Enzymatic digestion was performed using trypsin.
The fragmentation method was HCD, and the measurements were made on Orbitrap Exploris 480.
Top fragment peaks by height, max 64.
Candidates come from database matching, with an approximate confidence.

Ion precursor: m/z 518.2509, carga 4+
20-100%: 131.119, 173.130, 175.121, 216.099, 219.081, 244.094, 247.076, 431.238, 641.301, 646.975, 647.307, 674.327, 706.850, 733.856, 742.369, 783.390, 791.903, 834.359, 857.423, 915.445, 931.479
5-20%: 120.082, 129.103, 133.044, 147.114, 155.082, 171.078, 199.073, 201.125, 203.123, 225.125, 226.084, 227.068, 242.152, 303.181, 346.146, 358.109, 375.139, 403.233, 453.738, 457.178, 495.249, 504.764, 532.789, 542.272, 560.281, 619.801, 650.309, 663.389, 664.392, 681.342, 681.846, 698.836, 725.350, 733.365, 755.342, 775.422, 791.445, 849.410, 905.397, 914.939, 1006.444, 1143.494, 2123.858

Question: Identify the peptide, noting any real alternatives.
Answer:
1. IQDMVAIRHTAC[+57.0215]NEQQR	90%

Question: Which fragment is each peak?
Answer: 133.04 (C(cam) immonium) | 175.12 (y1) | 216.10 (QD-CO internal) | 219.08 (DM-CO internal) | 225.13 (b2-NH3) | 242.15 (b2) | 244.09 (QD internal) | 247.08 (DM internal) | 303.18 (y2) | 346.15 (DMV internal) | 375.14 (QDM internal) | 431.24 (y3) | 495.25 (y12^3+) | 532.79 (b9^2+) | 542.27 (y4-H2O) | 560.28 (y4) | 641.30 (b6-NH3) | 650.31 (y10^2+) | 674.33 (y5) | 706.85 (y11^2+) | 733.37 (y12-H2O^2+) | 733.86 (y12-NH3^2+) | 742.37 (y12^2+) | 783.39 (y13-NH3^2+) | 791.90 (y13^2+) | 834.36 (y6) | 857.42 (y14^2+) | 905.40 (y7) | 914.94 (y15^2+) | 915.45 (y15^2+ iso1) | 1006.44 (y8) | 1143.49 (y9)

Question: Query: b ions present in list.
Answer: b2 and b9.

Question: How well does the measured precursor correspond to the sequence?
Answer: The theoretical m/z is 518.2546, which gives an error of -7.2 ppm.

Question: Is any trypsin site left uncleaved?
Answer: Yes, 1: after R8.

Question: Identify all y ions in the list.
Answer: y1, y2, y3, y4, y5, y6, y7, y8, y9, y10, y11, y12, y13, y14 and y15.